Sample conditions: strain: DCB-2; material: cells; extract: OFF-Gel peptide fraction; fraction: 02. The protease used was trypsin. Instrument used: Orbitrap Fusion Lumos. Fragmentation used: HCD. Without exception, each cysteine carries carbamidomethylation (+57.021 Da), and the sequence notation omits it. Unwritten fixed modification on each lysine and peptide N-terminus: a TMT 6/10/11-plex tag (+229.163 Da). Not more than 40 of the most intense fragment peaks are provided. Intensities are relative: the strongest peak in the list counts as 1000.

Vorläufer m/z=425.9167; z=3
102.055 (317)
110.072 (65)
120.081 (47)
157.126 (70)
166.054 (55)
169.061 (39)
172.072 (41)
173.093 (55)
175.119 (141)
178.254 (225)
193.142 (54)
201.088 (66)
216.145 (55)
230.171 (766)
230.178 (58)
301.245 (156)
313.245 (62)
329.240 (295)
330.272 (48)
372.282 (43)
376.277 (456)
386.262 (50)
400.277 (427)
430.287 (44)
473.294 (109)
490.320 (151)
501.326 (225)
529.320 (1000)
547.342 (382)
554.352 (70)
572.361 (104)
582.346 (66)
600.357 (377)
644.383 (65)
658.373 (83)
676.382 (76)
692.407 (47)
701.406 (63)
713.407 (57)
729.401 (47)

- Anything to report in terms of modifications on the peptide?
  No.

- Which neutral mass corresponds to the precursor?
  The expression (m/z − 1.00728) × 3 evaluates to 1274.728 Da.

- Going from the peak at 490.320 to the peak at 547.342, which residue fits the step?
  The step is 57.022; glycine (G) has residue mass 57.021 and matches it.

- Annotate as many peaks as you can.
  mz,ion
376.277,y_1 +K
490.320,y_2 +N
547.342,y_3 +G
676.382,y_4 +E
329.240,b_1 +V
400.277,b_2 +A
529.320,b_3 +E
600.357,b_4 +A
729.401,b_5 +E
473.294,y_2-NH3
658.373,y_4-H2O
582.346,b_4-H2O
301.245,a_1
372.282,a_2
501.326,a_3
572.361,a_4
701.406,a_5
172.072,internal GN
173.093,internal AE-CO
201.088,internal AE
102.055,imm. E
230.171,whole tag

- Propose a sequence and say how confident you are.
  1. VAEAEGNK, high, 99%